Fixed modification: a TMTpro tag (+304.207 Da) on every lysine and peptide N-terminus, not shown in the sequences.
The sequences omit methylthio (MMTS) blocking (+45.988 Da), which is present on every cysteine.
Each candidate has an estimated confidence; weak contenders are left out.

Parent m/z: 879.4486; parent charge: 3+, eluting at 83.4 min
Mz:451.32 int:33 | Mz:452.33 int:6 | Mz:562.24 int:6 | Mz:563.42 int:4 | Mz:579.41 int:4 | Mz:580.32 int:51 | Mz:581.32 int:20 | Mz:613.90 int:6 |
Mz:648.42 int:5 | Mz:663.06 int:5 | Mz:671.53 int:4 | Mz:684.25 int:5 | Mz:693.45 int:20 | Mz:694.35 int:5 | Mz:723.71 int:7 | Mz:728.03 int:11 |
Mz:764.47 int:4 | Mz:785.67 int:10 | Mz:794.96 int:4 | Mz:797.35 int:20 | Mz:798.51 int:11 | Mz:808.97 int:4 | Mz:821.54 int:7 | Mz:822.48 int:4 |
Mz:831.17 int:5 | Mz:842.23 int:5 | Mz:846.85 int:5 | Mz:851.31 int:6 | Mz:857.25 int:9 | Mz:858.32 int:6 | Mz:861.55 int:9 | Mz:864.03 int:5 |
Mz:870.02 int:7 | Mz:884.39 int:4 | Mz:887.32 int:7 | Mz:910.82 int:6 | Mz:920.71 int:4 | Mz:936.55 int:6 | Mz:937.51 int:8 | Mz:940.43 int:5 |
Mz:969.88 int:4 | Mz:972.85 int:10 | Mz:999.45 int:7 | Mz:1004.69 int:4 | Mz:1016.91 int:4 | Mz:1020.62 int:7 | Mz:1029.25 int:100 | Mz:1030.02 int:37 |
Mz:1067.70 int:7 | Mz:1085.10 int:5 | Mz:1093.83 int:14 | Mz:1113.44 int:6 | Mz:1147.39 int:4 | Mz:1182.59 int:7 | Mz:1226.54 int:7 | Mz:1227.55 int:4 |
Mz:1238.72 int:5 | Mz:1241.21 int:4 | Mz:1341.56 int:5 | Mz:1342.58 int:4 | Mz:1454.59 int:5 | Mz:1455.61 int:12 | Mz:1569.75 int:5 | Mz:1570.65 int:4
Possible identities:
- ESYISDNLDLDMDQLEK (99%)
Mods: only the fixed ones
Molecular formula: C101[13C]14H184N22[15N]4O41S
Monoisotopic mass: 2635.3184 Da
Intensity explained: 65%
Taxon: Homo sapiens
Order taken from the database: E1-Y3
Fragment ions: [(451.32, "y1"), (452.33, "y1 iso1"), (580.32, "y2"), (581.32, "y2 iso1"), (613.90, "b8++"), (648.42, "y8++"), (684.25, "b3"), (693.45, "y3"), (694.35, "y3 iso1"), (728.03, "b10++"), (785.67, "b11++"), (797.35, "b4"), (798.51, "b4 iso1"), (821.54, "y4"), (822.48, "y4 iso1"), (884.39, "b5"), (936.55, "y5"), (972.85, "b14++"), (999.45, "b6"), (1029.25, "b15++"), (1067.70, "y6"), (1093.83, "b16++"), (1113.44, "b7"), (1182.59, "y7"), (1226.54, "b8"), (1227.55, "b8 iso1"), (1341.56, "b9"), (1342.58, "b9 iso1"), (1569.75, "b11"), (1570.65, "b11 iso1")]

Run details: The sample material stems from Homo sapiens. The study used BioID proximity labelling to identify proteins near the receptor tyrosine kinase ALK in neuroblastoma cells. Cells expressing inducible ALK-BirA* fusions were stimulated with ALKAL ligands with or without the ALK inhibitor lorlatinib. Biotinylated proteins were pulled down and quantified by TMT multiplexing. Experimental condition: strain: neuroblastoma cell line expressing inducible ALK-BirA*; material: cells; extract: streptavidin pull-down of biotinylated proteins. Proteins were cut into peptides with trypsin. Measured on Orbitrap Fusion Lumos (CID). Low-resolution MS/MS; allow 0.5 m/z on fragment masses.